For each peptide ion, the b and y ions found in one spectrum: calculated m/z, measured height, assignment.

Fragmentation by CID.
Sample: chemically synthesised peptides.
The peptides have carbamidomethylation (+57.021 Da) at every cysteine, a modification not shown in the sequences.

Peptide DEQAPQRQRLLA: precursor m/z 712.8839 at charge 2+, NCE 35
203.139	1	y2
245.077	1	b2
316.223	1	y3
373.135	3	b3
378.746	1	y6(2+)
413.196	1	b7(2+)
442.775	1	y7(2+)
444.173	3	b4
472.324	2	y4
477.225	1	b8(2+)
491.301	3	y8(2+)
526.820	4	y9(2+)
541.225	1	b5
555.276	7	b9(2+)
590.849	33	y10(2+)
600.383	3	y5
611.818	3	b10(2+)
655.370	100	y11(2+)
668.360	9	b11(2+)
669.284	1	b6
756.484	1	y6
825.385	2	b7
884.542	1	y7
953.444	1	b8
981.595	1	y8
1052.632	1	y9
1109.545	1	b9
1180.691	1	y10

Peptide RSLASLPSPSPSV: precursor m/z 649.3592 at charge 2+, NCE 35
205.118	1	y2
244.140	1	b2
302.171	35	y3
357.224	2	b3
363.219	1	b7(2+)
389.203	2	y4
428.262	6	b4
455.261	1	b9(2+)
486.256	34	y5
515.294	7	b5
547.304	5	b11(2+)
573.288	5	y6
590.820	8	b12(2+)
628.378	100	b6
670.341	78	y7
725.430	3	b7
783.425	6	y8
812.462	49	b8
870.457	4	y9
909.515	1	b9
941.494	3	y10
996.547	52	b10
1054.578	1	y11
1093.600	1	b11
1141.610	2	y12
1180.632	1	b12

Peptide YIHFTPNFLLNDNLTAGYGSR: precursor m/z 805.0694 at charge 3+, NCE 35
262.151	2	y2
277.155	2	b2
281.145	1	b4(2+)
319.172	21	y3
331.668	1	b5(2+)
356.175	1	y7(2+)
380.195	1	b6(2+)
414.214	5	b3
437.216	3	b7(2+)
482.236	20	y4
510.751	16	b8(2+)
527.252	4	y10(2+)
539.257	65	y5
561.282	2	b4
567.293	32	b9(2+)
584.273	12	y11(2+)
610.294	50	y6
623.835	41	b10(2+)
640.815	13	y12(2+)
662.330	13	b5
680.856	14	b11(2+)
697.357	9	y13(2+)
711.342	100	y7
738.370	32	b12(2+)
759.382	8	b6
795.391	10	b13(2+)
824.426	18	y8
827.913	2	y15(2+)
873.425	13	b7
876.439	10	y16(2+)
902.457	37	b15(2+)
926.963	2	y17(2+)
937.975	72	b16(2+)
938.469	72	y9
966.486	19	b17(2+)
1000.497	1	y18(2+)
1020.494	13	b8
1048.018	64	b18(2+)
1053.496	19	y10
1069.027	6	y19(2+)
1076.529	16	b19(2+)
1120.045	3	b20(2+)
1125.569	3	y20(2+)
1133.578	19	b9
1167.539	32	y11
1246.662	22	b10
1280.623	10	y12
1360.705	1	b11
1393.707	1	y13
1475.732	2	b12
1589.775	1	b13
1702.859	1	b14

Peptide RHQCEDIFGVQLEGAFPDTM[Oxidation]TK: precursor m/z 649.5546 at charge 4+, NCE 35
198.102	1	y3(2+)
237.771	1	b5(3+)
248.160	1	y2
276.114	1	b6(3+)
294.167	1	b2
306.139	1	y5(2+)
354.665	23	y6(2+)
395.196	1	y3
414.861	3	b10(3+)
422.226	1	b3
428.199	14	y7(2+)
457.547	1	b11(3+)
463.718	2	y8(2+)
470.209	3	b7(2+)
495.242	11	b12(3+)
496.244	2	y4
538.256	9	b13(3+)
556.750	2	y10(2+)
557.263	28	b14(3+)
572.254	5	b9(2+)
582.257	2	b4
611.271	4	y5
613.292	3	y11(2+)
621.788	11	b10(2+)
629.965	30	b16(3+)
677.321	1	y12(2+)
685.817	19	b11(2+)
700.658	1	b18(3+)
708.323	83	y6
711.299	2	b5
726.856	1	y13(2+)
742.359	10	b12(2+)
806.880	15	b13(2+)
817.035	2	b21(3+)
826.326	1	b6
828.901	3	y15(2+)
855.392	18	y7
870.910	100	b15(2+)
885.443	1	y16(2+)
926.429	3	y8
939.410	2	b7
944.444	22	b16(2+)
983.450	9	y9
992.970	1	b17(2+)
1050.484	1	b18(2+)
1112.493	1	y10
1151.522	1	y20(2+)
1225.577	1	y11
1242.568	1	b10

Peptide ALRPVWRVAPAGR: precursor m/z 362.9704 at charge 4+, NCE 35
116.574	1	y2(2+)
152.092	1	y3(2+)
171.118	1	b3(2+)
175.119	1	y1
185.128	3	b2
200.619	17	y4(2+)
219.645	1	b4(2+)
232.140	17	y2
236.137	1	y5(2+)
269.179	3	b5(2+)
293.849	2	b7(3+)
303.178	22	y3
304.844	1	y8(3+)
326.871	12	b8(3+)
341.230	10	b3
350.550	35	b9(3+)
370.217	2	y10(3+)
382.901	5	b10(3+)
400.230	16	y4
422.251	100	y11(3+)
425.588	1	b12(3+)
438.282	1	b4
440.269	3	b7(2+)
459.946	59	y12(3+)
471.267	1	y5
489.803	19	b8(2+)
506.296	2	y9(2+)
525.322	70	b9(2+)
537.351	1	b5
554.822	1	y10(2+)
570.336	1	y6
573.848	1	b10(2+)
609.367	1	b11(2+)

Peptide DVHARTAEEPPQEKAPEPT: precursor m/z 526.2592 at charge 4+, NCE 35
212.103	1	b4(2+)
215.103	1	b2
217.118	6	y2
227.454	1	b6(3+)
251.133	1	b7(3+)
290.154	1	b5(2+)
294.147	1	b8(3+)
337.161	1	b9(3+)
340.677	1	b6(2+)
346.161	1	y3
352.162	2	b3
376.196	1	b7(2+)
386.198	1	y7(2+)
423.199	1	b4
440.717	2	b8(2+)
443.214	1	y4
444.549	4	b12(3+)
450.227	1	y8(2+)
487.564	3	b13(3+)
505.239	11	b9(2+)
514.251	6	y5
530.262	1	b14(3+)
553.765	5	b10(2+)
553.941	5	b15(3+)
584.292	1	y16(3+)
586.292	3	b16(3+)
602.291	1	b11(2+)
611.801	1	y11(2+)
629.978	100	y17(3+)
642.346	1	y6
663.001	1	y18(3+)
666.321	9	b12(2+)
676.322	1	y12(2+)
680.347	1	b6
711.841	1	y13(2+)
730.842	3	b13(2+)
751.385	1	b7
762.365	1	y14(2+)
771.388	2	y7
794.889	1	b14(2+)
830.408	3	b15(2+)
840.415	1	y15(2+)
880.427	1	b8
899.447	1	y8
943.456	1	b17(2+)
944.463	1	y17(2+)
1009.470	2	b9
1106.522	1	b10
1331.634	1	b12

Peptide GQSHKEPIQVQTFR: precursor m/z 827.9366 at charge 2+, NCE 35
273.119	1	b3
322.187	1	y2
410.178	7	b4
423.235	1	y3
439.230	1	b8(2+)
446.256	1	y7(2+)
503.259	1	b9(2+)
538.273	18	b5
551.294	8	y4
559.304	2	y9(2+)
616.823	1	b11(2+)
623.351	8	y10(2+)
650.362	15	y5
667.316	24	b6
667.347	24	b12(2+)
691.881	17	y11(2+)
735.397	16	y12(2+)
764.369	11	b7
778.421	13	y6
799.426	5	y13(2+)
877.453	4	b8
891.505	1	y7
988.557	100	y8
1005.511	3	b9
1104.580	5	b10
1117.600	58	y9
1232.638	2	b11
1245.695	17	y10
1333.686	1	b12
1382.754	1	y11
1469.786	1	y12
1480.754	2	b13

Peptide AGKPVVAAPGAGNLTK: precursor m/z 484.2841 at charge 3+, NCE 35
147.113	1	y1
181.126	1	y3(2+)
227.145	1	b5(2+)
238.147	1	y4(2+)
248.160	1	y2
257.161	1	b3
266.658	1	y5(2+)
276.679	1	b6(2+)
302.177	1	y6(2+)
312.197	6	b7(2+)
330.687	1	y7(2+)
347.716	35	b8(2+)
354.214	1	b4
361.245	1	y3
379.214	100	y8(2+)
396.242	5	b9(2+)
414.732	7	y9(2+)
424.753	4	b10(2+)
450.251	2	y10(2+)
453.282	1	b5
460.272	13	b11(2+)
475.287	3	y4
499.785	1	y11(2+)
532.309	7	y5
545.804	1	b13(2+)
552.350	2	b6
602.346	3	b14(2+)
603.346	2	y6
623.388	11	b7
652.870	5	b15(2+)
660.367	6	y7
690.404	1	y15(2+)
694.425	43	b8
757.420	30	y8
791.477	1	b9
828.457	1	y9
848.499	1	b10
899.495	1	y10
919.536	1	b11

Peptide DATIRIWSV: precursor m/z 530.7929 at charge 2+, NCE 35
187.071	6	b2
205.118	30	y2
279.156	2	b5(2+)
288.119	7	b3
335.698	1	b6(2+)
387.237	2	y6(2+)
391.198	18	y3
401.203	4	b4
428.737	10	b7(2+)
437.761	15	y7(2+)
472.253	100	b8(2+)
473.279	2	y8(2+)
504.282	10	y4
557.304	11	b5
660.383	19	y5
670.388	21	b6
773.467	9	y6
856.468	63	b7
874.515	9	y7
943.500	15	b8
945.552	1	y8

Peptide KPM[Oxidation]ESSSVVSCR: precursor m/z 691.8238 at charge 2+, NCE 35
226.155	6	b2
335.150	2	y2
354.179	1	y6(2+)
373.190	1	b3
397.695	1	y7(2+)
422.182	15	y3
441.211	4	y8(2+)
502.233	2	b4
521.250	10	y4
579.250	3	y10(2+)
589.265	1	b5
620.318	7	y5
627.776	100	y11(2+)
676.297	3	b6
707.350	9	y6
763.329	1	b7
794.383	10	y7
862.398	3	b8
881.415	22	y8
961.466	8	b9
1010.457	33	y9
1048.498	3	b10
1157.493	18	y10
1208.529	2	b11
1254.545	10	y11

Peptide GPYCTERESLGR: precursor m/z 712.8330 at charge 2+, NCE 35
232.140	7	y2
318.145	14	b3
345.224	8	y3
359.204	11	y6(2+)
423.725	5	y7(2+)
432.257	100	y4
474.249	11	y8(2+)
478.175	9	b4
497.208	1	b8(2+)
540.724	5	b9(2+)
554.264	43	y9(2+)
561.299	87	y5
579.223	4	b5
597.266	5	b10(2+)
625.777	4	b11(2+)
635.796	34	y10(2+)
684.322	23	y11(2+)
708.266	1	b6
717.400	9	y6
846.443	8	y7
864.367	30	b7
947.490	8	y8
993.409	88	b8
1080.442	19	b9
1107.521	5	y9
1193.526	39	b10
1250.547	59	b11
1270.584	4	y10